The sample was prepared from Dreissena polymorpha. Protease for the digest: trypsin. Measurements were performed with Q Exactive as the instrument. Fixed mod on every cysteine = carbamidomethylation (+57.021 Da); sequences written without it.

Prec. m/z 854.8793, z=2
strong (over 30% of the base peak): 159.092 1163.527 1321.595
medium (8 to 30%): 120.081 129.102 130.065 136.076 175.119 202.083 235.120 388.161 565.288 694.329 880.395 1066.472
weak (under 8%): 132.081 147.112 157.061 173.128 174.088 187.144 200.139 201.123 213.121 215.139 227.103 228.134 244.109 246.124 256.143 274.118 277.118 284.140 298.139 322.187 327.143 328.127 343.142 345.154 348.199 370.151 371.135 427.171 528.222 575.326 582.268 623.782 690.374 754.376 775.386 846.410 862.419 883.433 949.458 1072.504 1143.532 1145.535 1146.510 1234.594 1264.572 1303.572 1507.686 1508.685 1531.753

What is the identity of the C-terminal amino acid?
Arginine (R).

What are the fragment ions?
- imm F, 120.081
- imm W, 159.092
- a2, 174.088
- y1, 175.119
- b2, 202.083
- internal-WG, 244.109
- internal-SW-CO, 246.124
- internal-PW-CO, 256.143
- internal-SW, 274.118
- internal-PW, 284.140
- y2, 322.187
- internal-WGT-H2O, 327.143
- internal-WGT, 345.154
- b3-H2O, 370.151
- b3-NH3, 371.135
- b3, 388.161
- b4-H2O, 427.171
- b5-H2O, 528.222
- y4, 565.288
- y9++, 582.268
- y10-H2O++, 623.782
- y5, 694.329
- y7, 880.395
- y8, 1066.472
- y9-NH3, 1146.510
- y9, 1163.527
- y10, 1264.572
- y11, 1321.595
- y12, 1507.686
- y12 M+1, 1508.685

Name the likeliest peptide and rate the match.
NSWGTPWGEEGWFR
Confidence: secure, 99%

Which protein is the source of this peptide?
cathepsin X (DPMN_097718, A0A9D4LAR8), residues 268 to 281.

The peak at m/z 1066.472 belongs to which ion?
m/z 1066.472 is identified as y8, representing the last 8 residues (WGEEGWFR), charge 1+.